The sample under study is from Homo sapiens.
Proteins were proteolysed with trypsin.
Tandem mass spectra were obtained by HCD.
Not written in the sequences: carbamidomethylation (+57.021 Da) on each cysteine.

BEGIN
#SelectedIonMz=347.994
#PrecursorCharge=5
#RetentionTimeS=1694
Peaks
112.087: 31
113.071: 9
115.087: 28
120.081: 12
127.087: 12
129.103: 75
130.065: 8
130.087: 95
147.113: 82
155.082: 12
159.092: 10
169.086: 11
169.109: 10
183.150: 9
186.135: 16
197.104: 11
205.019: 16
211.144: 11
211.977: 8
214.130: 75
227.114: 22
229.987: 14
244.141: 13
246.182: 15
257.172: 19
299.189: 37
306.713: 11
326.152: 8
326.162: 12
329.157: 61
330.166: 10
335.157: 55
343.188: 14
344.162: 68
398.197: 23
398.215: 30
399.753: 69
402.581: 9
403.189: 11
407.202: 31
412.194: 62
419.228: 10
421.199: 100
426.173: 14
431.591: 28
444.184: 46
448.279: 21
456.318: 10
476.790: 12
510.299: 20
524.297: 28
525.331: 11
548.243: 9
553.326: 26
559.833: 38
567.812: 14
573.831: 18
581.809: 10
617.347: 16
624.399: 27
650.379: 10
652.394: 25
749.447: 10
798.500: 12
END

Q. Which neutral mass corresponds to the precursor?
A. It comes to 1734.934 Da, via (m/z − 1.00728) × 5.

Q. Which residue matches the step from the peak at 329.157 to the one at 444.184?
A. The spacing comes out at 115.027. That corresponds to aspartate (D), residue mass 115.027.

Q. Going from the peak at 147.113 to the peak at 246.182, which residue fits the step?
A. The residue matching the gap of 99.069 is valine (V), residue mass 99.068.

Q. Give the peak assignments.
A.
112.087: immonium R-NH3
127.087: int. PG-CO
129.103: y1-H2O
130.087: y1-NH3
147.113: y1
155.082: int. PG
159.092: immonium W
183.150: int. PL-CO
186.135: a2
197.104: b2-NH3
211.144: int. PL
214.130: b2
244.141: int. SR
246.182: y2
299.189: y7^3
306.713: y5^2
329.157: b3
335.157: b6-H2O^2
343.188: int. WR
344.162: b6^2
398.215: int. SRPG
399.753: y6^2
402.581: y10^3
412.194: b8-H2O^2
421.199: b8^2
426.173: b4-H2O
431.591: y11^3
444.184: b4
448.279: y7^2
456.318: y4
476.790: y8^2
553.326: int. WRPL
650.379: int. PWRPL
749.447: int. PWRPLV
798.500: y6

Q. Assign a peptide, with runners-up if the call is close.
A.
#1 RGDDSRPGPWRPLVK [almost certain]

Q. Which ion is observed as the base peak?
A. Assignment for m/z 421.199: b8^2, i.e. the first 8 residues (RGDDSRPG), charge 2+.

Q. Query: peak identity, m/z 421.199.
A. The signal at m/z 421.199 corresponds to b8^2, namely the first 8 residues (RGDDSRPG), charge 2+.